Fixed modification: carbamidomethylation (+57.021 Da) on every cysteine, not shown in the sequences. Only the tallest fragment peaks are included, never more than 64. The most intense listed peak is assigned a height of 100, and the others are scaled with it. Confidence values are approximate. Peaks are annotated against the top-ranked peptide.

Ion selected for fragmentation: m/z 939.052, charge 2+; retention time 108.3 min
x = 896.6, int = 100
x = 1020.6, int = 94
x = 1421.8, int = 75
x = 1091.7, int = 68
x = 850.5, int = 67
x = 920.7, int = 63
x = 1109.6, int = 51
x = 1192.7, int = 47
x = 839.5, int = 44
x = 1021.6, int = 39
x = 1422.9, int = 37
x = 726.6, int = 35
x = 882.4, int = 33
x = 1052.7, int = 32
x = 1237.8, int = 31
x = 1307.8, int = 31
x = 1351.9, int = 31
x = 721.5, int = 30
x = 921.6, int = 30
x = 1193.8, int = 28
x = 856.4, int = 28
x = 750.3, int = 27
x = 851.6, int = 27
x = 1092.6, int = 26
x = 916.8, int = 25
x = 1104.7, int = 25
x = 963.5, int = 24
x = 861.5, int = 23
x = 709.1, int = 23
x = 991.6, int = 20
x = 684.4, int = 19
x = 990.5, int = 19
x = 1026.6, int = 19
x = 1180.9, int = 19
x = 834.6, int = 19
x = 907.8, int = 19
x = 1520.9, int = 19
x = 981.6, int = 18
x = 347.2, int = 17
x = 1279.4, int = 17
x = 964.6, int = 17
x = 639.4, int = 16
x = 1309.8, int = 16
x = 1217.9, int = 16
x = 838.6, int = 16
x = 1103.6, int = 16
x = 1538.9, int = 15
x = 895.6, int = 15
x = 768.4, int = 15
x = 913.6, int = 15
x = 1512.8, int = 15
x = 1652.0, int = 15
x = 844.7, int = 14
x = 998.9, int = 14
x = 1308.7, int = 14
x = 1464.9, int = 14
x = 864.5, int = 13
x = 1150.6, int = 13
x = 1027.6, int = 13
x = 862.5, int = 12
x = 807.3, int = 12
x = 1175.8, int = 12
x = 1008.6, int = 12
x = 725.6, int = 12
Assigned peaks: 639.4 = y(6); 768.4 = b(8); 839.5 = y(8); 864.5 = b(10)-H2O; 895.6 = y(19)^2; 896.6 = y(9); 963.5 = b(11)-H2O; 981.6 = b(11); 1020.6 = b(12)-H2O; 1021.6 = b(12)-H2O 13C; 1052.7 = y(11); 1109.6 = y(12); 1237.8 = y(14); 1309.8 = b(15); 1351.9 = y(15); 1464.9 = y(16); 1520.9 = b(17)-H2O; 1538.9 = b(17); 1652.0 = b(18)
Possible identities:
  SVLIINGAGGVGSIATQIAK(+8) [confident]
Mods: a heavy SILAC label on K20
Elemental formula: C76[13C]6H145N21[15N]2O26
Explained intensity: 35%
Bonds covered: 12 of 19
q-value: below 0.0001
Protein match: Zinc-type alcohol dehydrogenase-like protein SAV2186 (SAV2186, P63475)
Protein's organism: Staphylococcus aureus

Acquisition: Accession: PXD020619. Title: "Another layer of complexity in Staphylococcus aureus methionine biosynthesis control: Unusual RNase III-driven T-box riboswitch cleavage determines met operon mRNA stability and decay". The biological material was derived from Staphylococcus aureus subsp. aureus str. Newman. Proteolysis: trypsin. Fragmentation was carried out by CID. Fragment m/z values are accurate only to about 0.5.